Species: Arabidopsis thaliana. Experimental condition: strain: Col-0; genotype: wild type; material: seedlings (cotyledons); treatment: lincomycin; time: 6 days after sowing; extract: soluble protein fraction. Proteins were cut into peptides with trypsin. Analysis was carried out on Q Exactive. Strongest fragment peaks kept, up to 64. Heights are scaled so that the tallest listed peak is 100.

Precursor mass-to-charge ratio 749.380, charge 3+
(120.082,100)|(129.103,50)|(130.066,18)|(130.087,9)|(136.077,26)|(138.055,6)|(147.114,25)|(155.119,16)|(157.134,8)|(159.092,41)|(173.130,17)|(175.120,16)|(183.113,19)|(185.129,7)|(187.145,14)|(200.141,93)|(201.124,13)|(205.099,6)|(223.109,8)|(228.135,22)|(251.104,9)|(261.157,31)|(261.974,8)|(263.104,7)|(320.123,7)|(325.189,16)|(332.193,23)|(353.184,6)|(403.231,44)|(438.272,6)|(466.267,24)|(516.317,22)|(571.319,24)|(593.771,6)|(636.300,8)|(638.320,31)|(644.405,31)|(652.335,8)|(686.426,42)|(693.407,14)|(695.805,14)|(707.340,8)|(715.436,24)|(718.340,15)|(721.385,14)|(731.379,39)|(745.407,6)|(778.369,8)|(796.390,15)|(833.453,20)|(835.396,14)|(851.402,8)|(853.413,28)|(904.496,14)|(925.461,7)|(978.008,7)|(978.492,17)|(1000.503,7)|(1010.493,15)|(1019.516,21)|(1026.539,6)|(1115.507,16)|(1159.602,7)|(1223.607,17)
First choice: NLPPSAIGDSAGFDAM(ox)GLLAANK [confident, 99%]
Modified residues: oxidation on M16; Theoretical neutral mass: 2245.1049 Da; Intensity explained: 50%; Bond coverage: 12 of 22; Observed mass: 2245.118 Da; Residues whose order the peaks leave open: N1-L2, P4-A11, G12-F13, G17-L18
Assignments: 120.082: F immonium, 200.141: a2, 129.103: y1-18, 403.231: y4, 686.426: y7, 261.157: y2, 147.114: y1, 466.267: PPSAI internal, 332.193: y3, 228.135: b2, 516.317: y5, 1019.516: y10, 833.453: y8, 1223.607: y12, 325.189: b3, 904.496: y9, 130.087: y1-17, 157.134: AI-28 internal, 185.129: AI internal, 320.123: GFD internal, 263.104: FD internal, 353.184: PPSA internal, 205.099: GF internal